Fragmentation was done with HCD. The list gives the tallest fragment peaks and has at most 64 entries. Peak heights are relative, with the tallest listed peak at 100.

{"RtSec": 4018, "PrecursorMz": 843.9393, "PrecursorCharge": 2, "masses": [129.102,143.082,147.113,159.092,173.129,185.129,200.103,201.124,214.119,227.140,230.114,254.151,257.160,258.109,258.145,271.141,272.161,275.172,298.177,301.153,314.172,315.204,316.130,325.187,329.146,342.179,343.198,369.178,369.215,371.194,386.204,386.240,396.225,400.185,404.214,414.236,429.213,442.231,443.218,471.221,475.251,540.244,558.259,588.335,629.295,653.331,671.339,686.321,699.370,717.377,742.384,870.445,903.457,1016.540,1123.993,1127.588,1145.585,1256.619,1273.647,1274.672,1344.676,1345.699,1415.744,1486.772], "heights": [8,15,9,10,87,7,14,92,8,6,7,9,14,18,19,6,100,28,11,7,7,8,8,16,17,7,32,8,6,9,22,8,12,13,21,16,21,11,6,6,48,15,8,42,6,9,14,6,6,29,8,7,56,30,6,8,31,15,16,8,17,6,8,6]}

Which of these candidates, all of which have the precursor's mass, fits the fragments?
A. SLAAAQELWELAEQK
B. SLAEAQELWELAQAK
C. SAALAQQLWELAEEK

A

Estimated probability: 99%
Annotated peaks: y1-H2O at 129.102; internal AA at 143.082; y1 at 147.113; immonium W at 159.092; a2 at 173.129; internal LA at 185.129; internal AQ at 200.103; b2 at 201.124; internal AAA at 214.119; internal QE-CO at 230.114; b3-H2O at 254.151; y2-H2O at 257.160; internal QE at 258.109; y2-NH3 at 258.145; internal AAQ at 271.141; b3 at 272.161; y2 at 275.172; internal ELA at 314.172; a4 at 315.204; internal WE at 316.130; b4-H2O at 325.187; internal AQE at 329.146; internal AAAQ at 342.179; b4 at 343.198; internal QEL at 371.194; y3-H2O at 386.204; a5 at 386.240; b5-H2O at 396.225; internal AAQE at 400.185; y3 at 404.214; b5 at 414.236; internal ELW at 429.213; internal AQEL at 442.231; internal ELAE at 443.218; y4 at 475.251; internal ELWE at 558.259; y5 at 588.335; b7-H2O at 653.331; b7 at 671.339; y6-H2O at 699.370; y6 at 717.377; y7 at 903.457; y8 at 1016.540; y9-H2O at 1127.588; y9 at 1145.585; y10-NH3 at 1256.619; y10 at 1273.647; y11 at 1344.676; y13 at 1486.772